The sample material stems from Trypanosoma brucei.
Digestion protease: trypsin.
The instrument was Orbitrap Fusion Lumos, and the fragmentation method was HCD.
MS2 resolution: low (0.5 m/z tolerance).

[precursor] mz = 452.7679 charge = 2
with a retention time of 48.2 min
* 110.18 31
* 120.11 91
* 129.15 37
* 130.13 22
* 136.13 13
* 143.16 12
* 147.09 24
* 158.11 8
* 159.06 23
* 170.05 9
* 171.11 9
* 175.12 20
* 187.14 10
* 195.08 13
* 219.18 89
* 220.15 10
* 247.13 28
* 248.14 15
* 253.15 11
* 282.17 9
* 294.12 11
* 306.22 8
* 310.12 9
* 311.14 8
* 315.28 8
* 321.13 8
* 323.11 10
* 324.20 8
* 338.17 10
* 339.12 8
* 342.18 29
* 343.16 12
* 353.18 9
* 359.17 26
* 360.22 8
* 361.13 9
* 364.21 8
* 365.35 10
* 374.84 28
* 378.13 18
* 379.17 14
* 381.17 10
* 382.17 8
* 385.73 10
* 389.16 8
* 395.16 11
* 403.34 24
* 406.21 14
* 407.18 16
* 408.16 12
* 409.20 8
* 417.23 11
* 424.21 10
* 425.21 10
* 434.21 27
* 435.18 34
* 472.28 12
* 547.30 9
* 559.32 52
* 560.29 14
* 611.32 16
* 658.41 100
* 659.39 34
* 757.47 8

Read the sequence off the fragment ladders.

Since the precursor at m/z 452.7679 has charge 2+, its neutral mass is 903.521 Da.

With water plus a proton (19.018) as the starting point, the y ladder from the C-terminus reads:
y1 175.12: +156.10 = R
y3 359.17: +184.05 = a gap that fits A + L/I, or P + S (order open)
y4 472.28: +113.11 = L/I
y5 559.32: +87.04 = S
y6 658.41: +99.09 = V
y7 757.47: +99.06 = V
How far from the last y ion to MH+? 147.06 = F

Result: FVVSL<184.05>R, incomplete where a mass is shown. Leu and Ile weigh the same, so both are written L.

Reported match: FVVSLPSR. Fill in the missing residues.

184.05 = PS (calculated 184.085)
Calculated mass 903.518 Da; observed 903.521 Da.

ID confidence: secure, 99%
Peak annotations: 158.11: y1-NH3+ | 175.12: y1+ | 219.18: a2+ | 247.13: b2+ | 342.18: y3-NH3+ | 359.17: y3+ | 360.22: y3+ isotope | 472.28: y4+ | 559.32: y5+ | 560.29: y5+ isotope | 658.41: y6+ | 659.39: y6+ isotope | 757.47: y7+